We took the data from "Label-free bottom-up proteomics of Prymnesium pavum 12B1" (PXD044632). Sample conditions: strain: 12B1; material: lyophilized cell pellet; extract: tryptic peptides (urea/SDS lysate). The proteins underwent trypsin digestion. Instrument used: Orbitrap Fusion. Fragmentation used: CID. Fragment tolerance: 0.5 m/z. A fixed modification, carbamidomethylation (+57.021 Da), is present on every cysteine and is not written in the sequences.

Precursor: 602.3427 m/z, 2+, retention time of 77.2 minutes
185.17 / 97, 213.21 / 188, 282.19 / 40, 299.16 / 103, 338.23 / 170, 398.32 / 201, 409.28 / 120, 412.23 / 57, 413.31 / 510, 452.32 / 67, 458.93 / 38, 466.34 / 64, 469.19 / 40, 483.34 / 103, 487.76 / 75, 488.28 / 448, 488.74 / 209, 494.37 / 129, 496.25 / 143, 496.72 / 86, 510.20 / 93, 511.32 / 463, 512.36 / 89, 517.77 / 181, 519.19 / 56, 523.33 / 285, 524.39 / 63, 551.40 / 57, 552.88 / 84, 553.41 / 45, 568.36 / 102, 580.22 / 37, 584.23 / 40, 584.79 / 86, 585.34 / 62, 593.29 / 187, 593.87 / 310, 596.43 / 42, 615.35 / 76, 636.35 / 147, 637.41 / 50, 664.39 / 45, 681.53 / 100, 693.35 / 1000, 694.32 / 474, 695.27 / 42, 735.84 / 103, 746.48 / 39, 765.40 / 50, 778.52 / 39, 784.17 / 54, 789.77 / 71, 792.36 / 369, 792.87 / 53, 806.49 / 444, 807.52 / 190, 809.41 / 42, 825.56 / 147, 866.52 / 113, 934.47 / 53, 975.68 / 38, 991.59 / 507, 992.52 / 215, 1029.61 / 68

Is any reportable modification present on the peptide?
No, nothing to report.

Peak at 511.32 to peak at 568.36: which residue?
Spacing 57.04 -> glycine (G), residue mass 57.02.

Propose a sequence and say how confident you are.
VLGQLGLNAYR (confidence 99%)

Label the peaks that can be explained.
y2 at 338.23, y3 at 409.28, y4 at 523.33, y5 at 636.35, y6 at 693.35, y7 at 806.49, y8 at 934.47, y9 at 991.59, y9++ at 496.25, y10++ at 552.88, b2 at 213.21, b4 at 398.32, b5 at 511.32, b6 at 568.36, b7 at 681.53, b9 at 866.52, b10 at 1029.61, b5-NH3 at 494.37, b6-NH3 at 551.40, b7-NH3 at 664.39, b8-NH3 at 778.52, a2 at 185.17, a5 at 483.34, precursor-H2O++ at 593.29, b5 13C at 512.36, y4 13C at 524.39, y5 13C at 637.41, y6 13C at 694.32, y7 13C at 807.52, y9 13C at 992.52

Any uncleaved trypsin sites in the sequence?
Missed cleavages: none.

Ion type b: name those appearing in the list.
b2, b4, b5, b6, b7, b9 and b10.

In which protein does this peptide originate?
Beta-glucosidase (AB1Y20_018712, A0AB34JPX0), residues 143 to 153.

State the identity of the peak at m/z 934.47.
Peak m/z 934.47 -> y8: the last 8 residues (QLGLNAYR), charge 1+.